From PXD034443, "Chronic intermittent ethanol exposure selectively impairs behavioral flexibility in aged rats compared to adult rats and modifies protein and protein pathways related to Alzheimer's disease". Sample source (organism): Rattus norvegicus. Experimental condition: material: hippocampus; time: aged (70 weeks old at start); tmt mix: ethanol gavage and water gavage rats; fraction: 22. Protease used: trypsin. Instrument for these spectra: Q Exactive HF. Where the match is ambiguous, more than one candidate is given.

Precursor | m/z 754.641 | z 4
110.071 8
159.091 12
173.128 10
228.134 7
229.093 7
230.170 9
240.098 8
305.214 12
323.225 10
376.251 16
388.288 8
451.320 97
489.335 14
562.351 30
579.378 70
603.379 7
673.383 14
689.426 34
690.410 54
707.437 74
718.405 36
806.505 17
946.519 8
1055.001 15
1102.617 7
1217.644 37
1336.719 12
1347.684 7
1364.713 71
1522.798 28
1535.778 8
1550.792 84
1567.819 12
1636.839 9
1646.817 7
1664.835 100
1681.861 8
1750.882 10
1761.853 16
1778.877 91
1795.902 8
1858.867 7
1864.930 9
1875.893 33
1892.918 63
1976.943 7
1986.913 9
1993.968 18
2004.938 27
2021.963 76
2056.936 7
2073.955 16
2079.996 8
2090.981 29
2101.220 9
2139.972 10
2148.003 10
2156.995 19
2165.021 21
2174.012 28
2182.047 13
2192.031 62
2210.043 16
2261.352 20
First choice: (tmtpro)-AINDLDRDFWNNNESTVQQK(tmtpro) (near certain, 99%)
Modified residues: a TMTpro tag on the N-terminus and a TMTpro tag on K20
Molecular formula: C118[13C]14H205N33[15N]4O43
Calculated monoisotopic mass: 3014.5343 Da
Explained intensity: 83%
Order taken from the database: L5-D6
Interpreted peaks:
110.071 8 ?
159.091 12 imm W
173.128 10 ?
228.134 7 int(IN)
229.093 7 int(NN)
230.170 9 ?
240.098 8 ?
305.214 12 tag ion
323.225 10 ?
376.251 16 b_1
388.288 8 ?
451.320 97 y_1
489.335 14 b_2
562.351 30 y_2-NH3
579.378 70 y_2
603.379 7 b_3
673.383 14 ?
689.426 34 y_3-H2O
690.410 54 y_3-NH3
707.437 74 y_3
718.405 36 b_4
806.505 17 y_4
946.519 8 b_6
1055.001 15 b_15++
1102.617 7 b_7
1217.644 37 b_8
1336.719 12 a_9
1347.684 7 b_9-NH3
1364.713 71 b_9
1522.798 28 a_10
1535.778 8 ?
1550.792 84 b_10
1567.819 12 ?
1636.839 9 a_11
1646.817 7 b_11-H2O
1664.835 100 b_11
1681.861 8 ?
1750.882 10 a_12
1761.853 16 b_12-NH3
1778.877 91 b_12
1795.902 8 ?
1858.867 7 ?
1864.930 9 a_13
1875.893 33 b_13-NH3
1892.918 63 b_13
1976.943 7 ?
1986.913 9 ?
1993.968 18 a_14
2004.938 27 b_14-NH3
2021.963 76 b_14
2056.936 7 ?
2073.955 16 ?
2079.996 8 ?
2090.981 29 b_15-H2O
2101.220 9 ?
2139.972 10 ?
2148.003 10 ?
2156.995 19 ?
2165.021 21 ?
2174.012 28 ?
2182.047 13 a_16
2192.031 62 b_16-H2O
2210.043 16 b_16
2261.352 20 ?